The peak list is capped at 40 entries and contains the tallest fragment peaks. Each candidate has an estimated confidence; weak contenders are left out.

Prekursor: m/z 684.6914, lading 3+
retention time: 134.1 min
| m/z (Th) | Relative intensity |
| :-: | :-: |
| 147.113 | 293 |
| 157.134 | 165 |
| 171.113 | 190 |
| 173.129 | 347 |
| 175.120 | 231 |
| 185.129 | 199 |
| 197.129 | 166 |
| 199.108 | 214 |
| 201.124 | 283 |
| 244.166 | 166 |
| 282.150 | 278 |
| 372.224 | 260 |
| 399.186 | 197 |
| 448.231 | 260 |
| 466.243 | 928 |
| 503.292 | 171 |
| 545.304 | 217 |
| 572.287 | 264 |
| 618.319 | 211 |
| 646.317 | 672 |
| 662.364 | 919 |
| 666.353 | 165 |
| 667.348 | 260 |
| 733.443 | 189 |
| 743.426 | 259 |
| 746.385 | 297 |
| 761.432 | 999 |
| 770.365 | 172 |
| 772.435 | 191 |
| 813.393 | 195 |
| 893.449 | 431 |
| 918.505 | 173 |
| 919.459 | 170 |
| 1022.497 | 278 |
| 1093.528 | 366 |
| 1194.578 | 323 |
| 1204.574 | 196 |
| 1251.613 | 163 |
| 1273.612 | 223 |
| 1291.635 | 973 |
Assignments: internal PT-CO at 171.113, internal IS-CO at 173.129, internal PV at 197.129, internal PT at 199.108, internal IS at 201.124, b6 2+ at 282.150, internal PTAE at 399.186, b5-H2O at 448.231, b5 at 466.243, y5 at 503.292, y6 at 618.319, y12 2+ at 646.317, b7 at 662.364, b8-H2O at 743.426, y7 at 746.385, b8 at 761.432, y8 at 893.449, y9 at 1022.497, y10 at 1093.528, y11 at 1194.578, y12-H2O at 1273.612, y12 at 1291.635
Best hit: HGGTIPVVPTAEFQDRISGA - 99%
Mods: none; Chemical formula: C90H142N26O29; Calculated monoisotopic mass: 2051.0436 Da; Matched intensity: 71%; Bond coverage: 11 of 19; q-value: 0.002; Measured neutral mass: 2051.052 Da

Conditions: The material is from Mus musculus. The study asks how the mRNA-binding protein CLUH organises mitochondrial metabolism in liver cells in response to nutrients. Label-free proteomics compared primary hepatocytes from liver-specific Cluh knockout mice and wild-type littermates, under basal glucose-rich medium and after 2 h of HBSS starvation. Experimental condition: material: primary hepatocytes; genotype: liver-specific Cluh knockout. enzyme=trypsin. Mass spectrometer: Q Exactive. Fragmentation method: HCD.